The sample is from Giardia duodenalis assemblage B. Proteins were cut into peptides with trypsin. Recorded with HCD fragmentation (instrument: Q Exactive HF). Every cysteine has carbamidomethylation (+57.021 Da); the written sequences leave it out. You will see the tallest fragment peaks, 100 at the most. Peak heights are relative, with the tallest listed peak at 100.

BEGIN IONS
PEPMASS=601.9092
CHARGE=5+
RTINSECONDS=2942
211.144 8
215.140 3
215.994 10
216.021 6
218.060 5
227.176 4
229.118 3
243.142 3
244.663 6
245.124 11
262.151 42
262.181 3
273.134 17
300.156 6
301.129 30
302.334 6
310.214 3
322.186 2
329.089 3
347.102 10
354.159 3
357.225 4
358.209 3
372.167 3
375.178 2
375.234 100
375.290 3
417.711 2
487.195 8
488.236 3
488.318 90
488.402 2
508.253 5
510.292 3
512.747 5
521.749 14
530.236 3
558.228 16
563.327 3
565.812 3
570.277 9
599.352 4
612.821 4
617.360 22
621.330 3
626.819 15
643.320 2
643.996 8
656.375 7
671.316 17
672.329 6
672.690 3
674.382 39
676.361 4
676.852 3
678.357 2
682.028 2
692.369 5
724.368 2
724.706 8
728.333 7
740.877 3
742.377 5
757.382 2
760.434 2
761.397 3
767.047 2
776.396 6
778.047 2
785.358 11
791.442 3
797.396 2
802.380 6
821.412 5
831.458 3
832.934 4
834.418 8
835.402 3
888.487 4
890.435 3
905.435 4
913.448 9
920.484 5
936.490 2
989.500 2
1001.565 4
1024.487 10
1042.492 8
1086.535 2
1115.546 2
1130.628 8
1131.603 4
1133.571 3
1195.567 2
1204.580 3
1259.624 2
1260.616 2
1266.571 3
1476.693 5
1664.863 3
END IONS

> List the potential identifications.
HYADALGGKEPIVEAIHAGLECGEIISR
Conf.: 0.99

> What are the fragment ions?
262.151 is y2+; 375.234 is y3+; 488.318 is y4+; 244.663 is y4++; 617.360 is y5+; 674.382 is y6+; 834.418 is y7+; 417.711 is y7++; 1133.571 is y10+; 1204.580 is y11+; 301.129 is b2+; 372.167 is b3+; 487.195 is b4+; 558.228 is b5+; 671.316 is b6+; 728.333 is b7+; 785.358 is b8+; 913.448 is b9+; 1042.492 is b10+; 521.749 is b10++; 570.277 is b11++; 626.819 is b12++; 676.361 is b13++; 740.877 is b14++; 776.396 is b15++; 1664.863 is b16+; 832.934 is b16++; 643.996 is b19+++; 724.706 is b21+++; 778.047 is b22+++; 245.124 is y2-NH3+; 357.225 is y3-H2O+; 358.209 is y3-NH3+; 599.352 is y5-H2O+; 656.375 is y6-H2O+; 1115.546 is y10-H2O+; 354.159 is b3-H2O+; 1024.487 is b10-H2O+; 512.747 is b10-H2O++; 273.134 is a2+; 530.236 is a5+; 643.320 is a6+; 211.144 is internal PI; 218.060 is internal CG; 227.176 is internal II; 229.118 is internal VE; 300.156 is internal DAL; 310.214 is internal PIV; 322.186 is internal AIH; 329.089 is internal ECG-H2O; 347.102 is internal ECG; 510.292 is internal PIVEA

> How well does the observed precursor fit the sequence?
Computed m/z 601.9088, giving +0.7 ppm error.

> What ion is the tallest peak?
The annotation at m/z 375.234 is y3+, which stands for the last 3 residues (ISR), charge 1+.

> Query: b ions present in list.
b2, b3, b4, b5, b6, b7, b8, b9, b10, b11, b12, b13, b14, b15, b16, b19, b21 and b22.